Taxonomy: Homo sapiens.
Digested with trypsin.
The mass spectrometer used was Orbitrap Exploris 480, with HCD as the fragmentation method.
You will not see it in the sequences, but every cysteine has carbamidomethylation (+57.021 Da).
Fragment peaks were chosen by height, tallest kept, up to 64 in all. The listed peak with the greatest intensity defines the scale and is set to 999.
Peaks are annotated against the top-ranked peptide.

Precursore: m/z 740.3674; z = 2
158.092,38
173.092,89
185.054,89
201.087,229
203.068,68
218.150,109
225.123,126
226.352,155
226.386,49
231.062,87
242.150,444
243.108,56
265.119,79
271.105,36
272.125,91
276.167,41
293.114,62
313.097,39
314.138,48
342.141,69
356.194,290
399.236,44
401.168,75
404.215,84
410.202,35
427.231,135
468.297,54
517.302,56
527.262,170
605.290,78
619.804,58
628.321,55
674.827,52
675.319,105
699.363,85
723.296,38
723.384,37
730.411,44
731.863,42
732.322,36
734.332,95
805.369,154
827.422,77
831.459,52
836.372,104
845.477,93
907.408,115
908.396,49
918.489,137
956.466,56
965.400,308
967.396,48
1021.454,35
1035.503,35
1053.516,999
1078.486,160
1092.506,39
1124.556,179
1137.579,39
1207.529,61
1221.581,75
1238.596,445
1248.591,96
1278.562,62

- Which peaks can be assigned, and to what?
    218.150 y2
  468.297 y4
  628.321 y5
  699.363 y6
  827.422 y7
  956.466 y8
  1053.516 y9
  527.262 y9^2
  1124.556 y10
  1238.596 y11
  619.804 y11^2
  242.150 b2
  356.194 b3
  427.231 b4
  1035.503 y9-18
  1221.581 y11-17
  674.827 y12-18^2
  675.319 y12-17^2
  225.123 b2-17
  410.202 b4-17
  399.236 a4
  731.863 prec-17^2
  243.108 internal-QN

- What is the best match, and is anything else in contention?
  IQNAPEQACHLAK (prob. 90%)

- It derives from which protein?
  14-3-3 protein gamma (YWHAG, P61981), residues 186 to 198.

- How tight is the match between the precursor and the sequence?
  Theoretical m/z = 740.3723, thus error = -6.6 ppm.

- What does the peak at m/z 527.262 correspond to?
  At m/z 527.262: y9^2, corresponding to the last 9 residues (PEQACHLAK), charge 2+.